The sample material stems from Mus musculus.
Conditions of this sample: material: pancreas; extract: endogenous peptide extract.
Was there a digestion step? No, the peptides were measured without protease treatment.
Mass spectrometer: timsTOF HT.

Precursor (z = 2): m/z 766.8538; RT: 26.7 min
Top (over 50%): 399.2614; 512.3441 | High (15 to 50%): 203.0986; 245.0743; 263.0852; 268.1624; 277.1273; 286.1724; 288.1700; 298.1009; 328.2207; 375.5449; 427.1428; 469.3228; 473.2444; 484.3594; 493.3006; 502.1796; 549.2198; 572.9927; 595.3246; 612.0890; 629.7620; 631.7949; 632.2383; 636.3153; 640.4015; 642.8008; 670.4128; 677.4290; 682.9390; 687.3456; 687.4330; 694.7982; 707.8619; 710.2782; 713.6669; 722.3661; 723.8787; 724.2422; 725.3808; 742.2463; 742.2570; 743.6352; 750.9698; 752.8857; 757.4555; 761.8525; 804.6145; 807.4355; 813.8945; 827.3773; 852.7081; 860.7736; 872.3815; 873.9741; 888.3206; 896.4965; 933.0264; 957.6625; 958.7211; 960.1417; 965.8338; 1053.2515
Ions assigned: 263.0852 -> y2 | 286.1724 -> b3 | 399.2614 -> b4 | 512.3441 -> b5 | 640.4015 -> b6 | 245.0743 -> y2-H2O | 268.1624 -> b3-H2O | 328.2207 -> int TLL
Best candidate: ATLLLQGEEEGEED
Probability: 90%
PTMs: none
Calculated mass: 1531.6890 Da
Cleavages seen: 5 of 13
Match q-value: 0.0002
Taxon: Mus musculus